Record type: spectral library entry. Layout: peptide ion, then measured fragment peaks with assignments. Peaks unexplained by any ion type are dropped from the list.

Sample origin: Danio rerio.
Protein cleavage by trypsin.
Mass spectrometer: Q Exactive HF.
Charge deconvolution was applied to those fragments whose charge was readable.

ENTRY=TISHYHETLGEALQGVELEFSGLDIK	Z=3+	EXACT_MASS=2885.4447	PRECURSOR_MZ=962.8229
1339.631 (100) [b12]  1268.588 (70) [b11]  1306.692 (59) [y12]  1150.605 (48) [y10]
1021.546 (32) [y9]  908.476 (29) [y8]  779.424 (23) [y7]  1637.784 (19) [b15]
1452.713 (17) [b13]  1417.706 (12) [y13-NH3]  570.278 (11) [b10 2+]  1434.718 (10) [b13-H2O]
229.118 (10) [internal-VE]  260.197 (9) [y2]  1249.654 (9) [y11]  1082.510 (9) [b9]
868.393 (8) [b7]  215.139 (7) [b2]  201.123 (7) [internal-IS]  933.463 (7) [b17 2+]
632.361 (7) [y6]  1139.557 (7) [b10]  242.148 (6) [internal-LQ]  868.933 (6) [b16 2+]
545.333 (5) [y5]  790.889 (5) [b14 2+]  258.110 (5) [internal-GEA]  1224.616 (5) [y22 2+]
Confidence: high

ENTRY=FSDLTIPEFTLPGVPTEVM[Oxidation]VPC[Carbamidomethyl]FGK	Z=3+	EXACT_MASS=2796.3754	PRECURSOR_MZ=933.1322
1280.600 (100) [y11]  608.288 (81) [y5]  1533.752 (58) [y14]  640.804 (32) [y11 2+]
546.257 (28) [b5-H2O]  659.339 (23) [b6-H2O]  1216.610 (21) [y11-CH4SO]  588.305 (18) [internal-PEFTL]
254.151 (15) [internal-PGV]  854.395 (15) [y7]  707.356 (14) [y6]  953.463 (14) [y8]
673.324 (14) [internal-PTEVM[Oxidation]V]  350.135 (13) [b3]  227.103 (12) [internal-PE]  677.352 (11) [b6]
475.220 (11) [internal-PEFT]  790.395 (11) [y7-CH4SO]  1183.550 (10) [y10]  374.171 (10) [internal-PEF]
1133.553 (8) [b10-H2O]  564.271 (8) [b5]  1082.500 (8) [y9]  199.108 (8) [internal-PT]
351.203 (6) [y3]  463.221 (6) [b4]  427.223 (6) [internal-VPTE]  197.128 (6) [internal-VP]
204.135 (5) [y2]  574.257 (5) [internal-PTEVM[Oxidation]]  328.151 (4) [internal-PTE]  215.140 (4) [internal-LT]
Confidence: high